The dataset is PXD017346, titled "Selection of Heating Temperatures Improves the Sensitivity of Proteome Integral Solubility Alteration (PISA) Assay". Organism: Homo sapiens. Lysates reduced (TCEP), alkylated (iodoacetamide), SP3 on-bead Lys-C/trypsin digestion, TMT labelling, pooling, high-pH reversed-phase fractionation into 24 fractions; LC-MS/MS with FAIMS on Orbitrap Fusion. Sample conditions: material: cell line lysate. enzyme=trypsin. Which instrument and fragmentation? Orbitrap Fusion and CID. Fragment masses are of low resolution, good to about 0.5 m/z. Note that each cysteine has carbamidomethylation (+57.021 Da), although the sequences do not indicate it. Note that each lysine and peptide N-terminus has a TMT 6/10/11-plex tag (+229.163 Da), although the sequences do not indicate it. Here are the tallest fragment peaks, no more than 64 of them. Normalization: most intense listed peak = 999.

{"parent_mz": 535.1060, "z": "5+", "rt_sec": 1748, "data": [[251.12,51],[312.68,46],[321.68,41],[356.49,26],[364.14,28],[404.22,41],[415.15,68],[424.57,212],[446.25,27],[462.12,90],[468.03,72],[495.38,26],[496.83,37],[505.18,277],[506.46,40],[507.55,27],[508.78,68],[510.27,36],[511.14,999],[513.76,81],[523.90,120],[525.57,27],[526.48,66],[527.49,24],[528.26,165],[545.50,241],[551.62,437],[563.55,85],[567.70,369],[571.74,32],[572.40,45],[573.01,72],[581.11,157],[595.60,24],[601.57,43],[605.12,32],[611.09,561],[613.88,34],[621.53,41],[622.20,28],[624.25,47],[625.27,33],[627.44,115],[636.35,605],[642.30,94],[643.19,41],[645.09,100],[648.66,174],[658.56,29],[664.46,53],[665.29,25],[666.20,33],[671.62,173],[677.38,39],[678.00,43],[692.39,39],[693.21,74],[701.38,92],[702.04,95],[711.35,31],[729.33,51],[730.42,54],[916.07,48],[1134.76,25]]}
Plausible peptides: {"VRPVPLELHIQGFNISHTQTR": "99%"}
Calculated mass: 2670.4921 Da
Species: Homo sapiens
Order not fixed by the main ion series: V1-E7, F13-N14, Q19-R21
Matched peaks:
ion	m/z
y3	404.22
b10^3 or y12-18^3	462.12
y4	505.18
b7^2	511.14
y13^3	513.76
b12^3	523.90
y14-18^3	545.50
y14^3	551.62
b8^2	567.70
y10^2	581.11
b14^3	611.09
y5	642.30
y5 13C	643.19
y11^2	645.09
b15^3	648.66
y12^2	701.38
y6-18	711.35
y6	729.33
b18^2	1134.76